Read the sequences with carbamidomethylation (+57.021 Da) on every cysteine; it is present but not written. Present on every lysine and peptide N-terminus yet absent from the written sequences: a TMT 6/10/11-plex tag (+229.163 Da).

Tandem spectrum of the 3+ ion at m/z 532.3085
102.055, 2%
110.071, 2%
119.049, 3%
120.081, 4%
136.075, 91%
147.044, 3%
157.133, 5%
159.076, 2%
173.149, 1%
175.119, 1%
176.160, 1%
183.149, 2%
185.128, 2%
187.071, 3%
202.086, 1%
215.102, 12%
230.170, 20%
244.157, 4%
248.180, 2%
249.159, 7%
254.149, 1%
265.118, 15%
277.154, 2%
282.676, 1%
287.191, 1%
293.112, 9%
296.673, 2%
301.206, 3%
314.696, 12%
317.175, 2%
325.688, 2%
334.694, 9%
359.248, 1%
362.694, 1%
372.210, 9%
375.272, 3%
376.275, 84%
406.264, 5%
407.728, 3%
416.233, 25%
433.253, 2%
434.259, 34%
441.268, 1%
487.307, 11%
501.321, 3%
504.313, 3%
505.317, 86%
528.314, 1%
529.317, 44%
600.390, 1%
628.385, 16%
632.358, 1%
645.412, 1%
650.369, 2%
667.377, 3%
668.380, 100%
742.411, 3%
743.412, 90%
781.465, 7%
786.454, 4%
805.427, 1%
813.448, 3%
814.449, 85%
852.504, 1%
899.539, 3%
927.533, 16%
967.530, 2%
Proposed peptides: {"ADIVDAIYEK": "99%"}
Monoisotopic mass: 1593.9020 Da; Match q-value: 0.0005; Protein's organism: Oceanidesulfovibrio marinus; Measured neutral mass: 1593.904 Da; Order not fixed by the main ion series: none
Peak labels: 376.28: y1, 505.32: y2, 668.38: y3, 334.69: y3²⁺, 781.47: y4, 852.50: y5, 967.53: y6, 301.21: b1, 416.23: b2, 529.32: b3, 628.39: b4, 743.41: b5, 814.45: b6, 927.53: b7, 359.25: y1-NH3, 487.31: y2-H2O, 244.16: y2-H2O²⁺, 650.37: y3-H2O, 325.69: y3-H2O²⁺, 501.32: a3, 600.39: a4, 786.45: a6, 899.54: a7, 157.13: internal AI-CO, 159.08: internal DA-CO, 185.13: internal AI, 187.07: internal DA, 215.10: internal VD, 249.16: internal IY-CO, 265.12: internal YE-CO, 277.15: internal IY, 293.11: internal YE, 102.06: imm. E, 136.08: imm. Y, 230.17: tag ion

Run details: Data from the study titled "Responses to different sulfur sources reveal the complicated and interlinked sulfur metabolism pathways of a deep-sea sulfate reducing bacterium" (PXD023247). The sample was obtained from Oceanidesulfovibrio marinus. Experimental condition: run type: fraction series; strain: CS1; material: cells. Proteins were digested with trypsin. For these measurements the instrument was Q Exactive Plus and fragmentation was done by HCD.